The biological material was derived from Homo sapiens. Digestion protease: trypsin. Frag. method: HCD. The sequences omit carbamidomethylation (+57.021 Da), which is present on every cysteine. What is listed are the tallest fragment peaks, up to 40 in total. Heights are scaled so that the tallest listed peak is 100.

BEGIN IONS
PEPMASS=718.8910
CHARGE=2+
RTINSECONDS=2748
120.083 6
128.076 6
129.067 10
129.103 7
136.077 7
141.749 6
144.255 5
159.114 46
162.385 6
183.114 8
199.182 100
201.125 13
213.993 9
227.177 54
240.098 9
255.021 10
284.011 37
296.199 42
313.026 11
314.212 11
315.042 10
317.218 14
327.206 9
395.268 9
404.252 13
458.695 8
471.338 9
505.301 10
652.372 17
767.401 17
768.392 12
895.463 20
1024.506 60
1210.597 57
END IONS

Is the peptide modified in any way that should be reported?
Reportable modification: yes; deamidation on Q5.

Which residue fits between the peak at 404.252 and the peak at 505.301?
The spacing comes out at 101.049. That corresponds to threonine (T), residue mass 101.048.

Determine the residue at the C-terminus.
It is lysine (K).

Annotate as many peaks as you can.
y(3) +GLK 317.218; y(4) +S 404.252; y(5) +T 505.301; y(6) +F 652.372; y(7) +D 767.401; y(8) +Q 895.463; y(9) +Q(deam) 1024.506; y(11) +SV 1210.597; b(2) +LL 227.177; b(3) +S 314.212; y(1)-H2O 129.103; b(3)-H2O 296.199; b(4)-H2O 395.268; b(7)-NH3 768.392; a(2) 199.182; int. LS-H2O 183.114; int. LS 201.125; immonium F 120.083

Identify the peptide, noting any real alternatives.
{"LLSVQ(deam)QDFTSGLK": "98%"}

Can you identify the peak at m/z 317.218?
m/z 317.218 is assigned as y(3), that is, the last 3 residues (GLK), charge 1+.

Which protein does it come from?
Dysbindin (DTNBP1, Q96EV8), residues 9 to 21.

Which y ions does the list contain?
y3, y4, y5, y6, y7, y8, y9 and y11.